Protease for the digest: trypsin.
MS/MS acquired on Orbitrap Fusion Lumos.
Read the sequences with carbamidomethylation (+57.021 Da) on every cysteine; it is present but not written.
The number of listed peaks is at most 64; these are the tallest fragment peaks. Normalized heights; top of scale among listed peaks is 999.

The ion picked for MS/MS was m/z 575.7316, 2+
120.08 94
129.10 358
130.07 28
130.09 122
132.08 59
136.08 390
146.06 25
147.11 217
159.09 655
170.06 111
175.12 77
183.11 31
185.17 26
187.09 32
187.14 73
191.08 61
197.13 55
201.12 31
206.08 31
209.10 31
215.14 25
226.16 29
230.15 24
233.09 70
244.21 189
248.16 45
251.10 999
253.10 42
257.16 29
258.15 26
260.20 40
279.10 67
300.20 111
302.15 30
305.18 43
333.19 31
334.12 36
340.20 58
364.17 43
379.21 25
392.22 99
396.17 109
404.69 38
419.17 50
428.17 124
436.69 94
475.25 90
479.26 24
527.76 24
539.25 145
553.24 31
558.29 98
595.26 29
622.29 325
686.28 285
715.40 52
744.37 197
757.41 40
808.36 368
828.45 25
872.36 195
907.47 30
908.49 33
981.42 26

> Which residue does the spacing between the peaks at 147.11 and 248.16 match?
The separation is 101.05, consistent with threonine (T) at residue mass 101.05.

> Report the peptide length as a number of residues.
A total of 9 residues.

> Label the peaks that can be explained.
y1 147.11
y2 248.16
y3 305.18
y4 392.22
y5 539.25
y6 686.28
y7 872.36
y7^2+ 436.69
b2 279.10
y1-18 129.10
y1-17 130.09
y2-18 230.15
y5-64 475.25
y6-64 622.29
y7-64 808.36
y7-64^2+ 404.69
y7-17^2+ 428.17
a2 251.10
WM[+15.9949] internal 334.12
Imm-Y 136.08
Imm-W 159.09

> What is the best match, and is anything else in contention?
  DYWM[+15.9949]M[+15.9949]SGTK: high